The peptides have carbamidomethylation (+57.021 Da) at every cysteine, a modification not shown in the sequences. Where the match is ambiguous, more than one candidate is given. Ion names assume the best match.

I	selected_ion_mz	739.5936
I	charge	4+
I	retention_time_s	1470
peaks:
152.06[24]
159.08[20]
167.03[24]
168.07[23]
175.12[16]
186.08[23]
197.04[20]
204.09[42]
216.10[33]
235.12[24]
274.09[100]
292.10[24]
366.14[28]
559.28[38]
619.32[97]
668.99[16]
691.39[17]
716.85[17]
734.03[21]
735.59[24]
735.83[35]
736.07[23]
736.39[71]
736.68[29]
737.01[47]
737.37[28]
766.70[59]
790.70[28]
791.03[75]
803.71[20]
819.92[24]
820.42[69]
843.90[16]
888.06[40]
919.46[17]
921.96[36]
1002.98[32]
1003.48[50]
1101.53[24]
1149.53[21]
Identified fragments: 175.12 is y1, 619.32 is y14++, 736.39 is y16++, 766.70 is y24+++, 159.08 is b2, 216.10 is b3
Peptide matches:
* TGGAGGEQPLDDDDGVPHPPRPGSGAAASGGR 0.60

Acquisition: Peptides were generated by digestion with trypsin. For these spectra the fragmentation method was HCD.